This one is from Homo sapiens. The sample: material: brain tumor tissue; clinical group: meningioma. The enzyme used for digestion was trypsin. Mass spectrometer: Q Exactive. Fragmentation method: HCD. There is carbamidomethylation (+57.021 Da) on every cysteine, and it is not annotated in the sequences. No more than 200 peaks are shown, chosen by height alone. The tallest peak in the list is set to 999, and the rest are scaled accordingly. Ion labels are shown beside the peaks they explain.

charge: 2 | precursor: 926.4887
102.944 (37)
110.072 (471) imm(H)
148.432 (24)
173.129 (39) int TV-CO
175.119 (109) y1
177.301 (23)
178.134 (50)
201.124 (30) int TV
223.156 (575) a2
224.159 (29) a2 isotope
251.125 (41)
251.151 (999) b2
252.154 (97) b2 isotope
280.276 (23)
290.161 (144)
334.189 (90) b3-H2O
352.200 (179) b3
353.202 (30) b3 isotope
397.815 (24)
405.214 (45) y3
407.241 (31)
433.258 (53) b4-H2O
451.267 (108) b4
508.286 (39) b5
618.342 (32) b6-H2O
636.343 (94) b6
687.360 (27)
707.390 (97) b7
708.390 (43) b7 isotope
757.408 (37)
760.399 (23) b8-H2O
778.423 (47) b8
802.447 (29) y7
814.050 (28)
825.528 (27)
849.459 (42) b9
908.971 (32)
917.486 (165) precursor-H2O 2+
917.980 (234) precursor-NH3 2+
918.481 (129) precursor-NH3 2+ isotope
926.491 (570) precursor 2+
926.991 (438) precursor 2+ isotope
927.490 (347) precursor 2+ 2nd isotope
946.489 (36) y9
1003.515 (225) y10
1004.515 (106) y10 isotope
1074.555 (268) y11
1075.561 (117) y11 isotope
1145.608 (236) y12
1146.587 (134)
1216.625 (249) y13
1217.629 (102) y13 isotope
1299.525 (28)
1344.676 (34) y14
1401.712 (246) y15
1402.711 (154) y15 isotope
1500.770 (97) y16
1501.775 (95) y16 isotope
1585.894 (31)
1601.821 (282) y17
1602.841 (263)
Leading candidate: HLTVGQAAAGGSGNLLTER
Certainty: 99%
Monoisotopic mass: 1850.9599 Da; Precursor error: +1.6 ppm; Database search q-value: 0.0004; From protein: Plakophilin-2 (PKP2, Q99959); Protein positions: 318-336; Observed mass: 1850.963 Da; Peptide ends: one end was not made by the enzyme; Stretches of unproven order: H1-L2, G11-S12, G13-L16, T17-E18